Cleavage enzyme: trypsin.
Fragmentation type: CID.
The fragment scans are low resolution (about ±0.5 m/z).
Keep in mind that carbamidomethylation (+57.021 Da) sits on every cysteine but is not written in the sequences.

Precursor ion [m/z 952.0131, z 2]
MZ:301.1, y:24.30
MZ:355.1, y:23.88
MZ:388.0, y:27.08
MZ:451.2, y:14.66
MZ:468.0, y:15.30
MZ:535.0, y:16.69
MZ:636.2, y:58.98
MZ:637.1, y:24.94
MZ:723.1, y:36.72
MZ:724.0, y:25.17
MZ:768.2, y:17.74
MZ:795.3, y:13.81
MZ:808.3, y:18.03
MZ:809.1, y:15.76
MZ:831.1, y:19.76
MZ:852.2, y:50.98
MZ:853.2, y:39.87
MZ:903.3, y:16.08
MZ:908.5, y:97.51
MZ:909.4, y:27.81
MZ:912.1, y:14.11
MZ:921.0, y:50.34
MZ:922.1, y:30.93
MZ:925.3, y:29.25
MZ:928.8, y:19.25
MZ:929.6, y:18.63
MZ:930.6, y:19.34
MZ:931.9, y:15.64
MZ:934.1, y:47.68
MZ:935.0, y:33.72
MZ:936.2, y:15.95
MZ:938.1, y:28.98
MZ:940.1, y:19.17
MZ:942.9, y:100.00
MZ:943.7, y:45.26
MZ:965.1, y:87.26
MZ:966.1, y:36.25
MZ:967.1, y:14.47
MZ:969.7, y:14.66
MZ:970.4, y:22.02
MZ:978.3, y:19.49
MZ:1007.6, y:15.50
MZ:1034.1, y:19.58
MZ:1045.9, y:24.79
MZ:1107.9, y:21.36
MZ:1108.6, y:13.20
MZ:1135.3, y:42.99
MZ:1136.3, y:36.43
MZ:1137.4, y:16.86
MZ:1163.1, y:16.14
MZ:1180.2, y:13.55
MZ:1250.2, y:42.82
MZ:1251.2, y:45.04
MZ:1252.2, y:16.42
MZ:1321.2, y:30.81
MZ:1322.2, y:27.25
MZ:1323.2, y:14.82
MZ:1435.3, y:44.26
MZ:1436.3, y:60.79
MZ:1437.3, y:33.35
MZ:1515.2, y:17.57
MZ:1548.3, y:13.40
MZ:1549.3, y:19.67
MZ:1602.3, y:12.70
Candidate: QLLINADGIIESTFSPGK [99%]
PTMs: none; Matched intensity: 44%; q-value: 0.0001; Precursor neutral mass: 1902.012 Da; Order not shown by the fragments: Q1-L2, G8-I9, S15-K18
Peak annotations:
388.0 → y4
535.0 → y5
636.2 → y6
723.1 → y7
852.2 → y8
965.1 → y9
1135.3 → y11
1250.2 → y12
1321.2 → y13
1435.3 → y14
1548.3 → y15
831.1 → y16 2+
355.1 → b3
468.0 → b4
768.2 → b7
938.1 → b9
1180.2 → b11
808.3 → b8-NH3
942.9 → parent-H2O 2+
637.1 → y6 isotope
966.1 → y9 isotope
1136.3 → y11 isotope
1322.2 → y13 isotope